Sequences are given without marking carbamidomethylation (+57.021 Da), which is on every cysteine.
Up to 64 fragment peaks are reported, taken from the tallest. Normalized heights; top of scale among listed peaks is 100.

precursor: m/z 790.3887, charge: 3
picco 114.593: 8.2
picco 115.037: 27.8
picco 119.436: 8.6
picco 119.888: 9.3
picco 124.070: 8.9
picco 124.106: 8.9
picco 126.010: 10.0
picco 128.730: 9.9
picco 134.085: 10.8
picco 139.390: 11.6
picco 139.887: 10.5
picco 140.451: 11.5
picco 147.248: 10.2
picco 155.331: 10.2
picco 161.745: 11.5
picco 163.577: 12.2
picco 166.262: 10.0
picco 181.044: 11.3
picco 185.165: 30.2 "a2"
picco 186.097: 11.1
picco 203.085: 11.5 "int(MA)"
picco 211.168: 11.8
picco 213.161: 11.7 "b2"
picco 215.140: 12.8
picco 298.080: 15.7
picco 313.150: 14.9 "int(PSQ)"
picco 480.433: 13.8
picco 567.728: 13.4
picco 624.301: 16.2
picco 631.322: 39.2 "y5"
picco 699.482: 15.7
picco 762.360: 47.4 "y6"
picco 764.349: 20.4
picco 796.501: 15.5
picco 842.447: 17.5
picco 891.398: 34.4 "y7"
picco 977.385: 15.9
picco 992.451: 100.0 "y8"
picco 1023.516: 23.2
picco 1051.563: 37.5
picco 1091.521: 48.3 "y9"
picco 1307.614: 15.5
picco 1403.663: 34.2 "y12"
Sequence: VLMASTSYLPSQVTEMFNQGR[+10.0083]
Assignment confidence: fairly confident
Other contenders: none close
Molecular formula: C96[13C]6H163N23[15N]4O33S2
Calculated mass: 2368.1431 Da
Precursor mass error: +0.5 ppm
Matched intensity: 45%
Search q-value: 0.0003
Protein match: WD repeat domain phosphoinositide-interacting protein 2 (WIPI2, Q9Y4P8)
Residues whose order the peaks leave open: V1-L2, M3-L9, P10-Q12, F17-R21

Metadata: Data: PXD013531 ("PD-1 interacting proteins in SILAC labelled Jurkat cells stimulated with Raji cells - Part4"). Origin (species): Homo sapiens. Conditions of this sample: strain: Jurkat T cells with heavy-labelled Raji B cells; material: PD-1-OST affinity-purified complexes from cell lysate; extract: Strep-Tactin affinity purification. The peptides result from digestion with trypsin. Source instrument: Orbitrap Fusion Lumos. Fragment peaks have been charge-reduced to 1+ wherever their charge could be determined.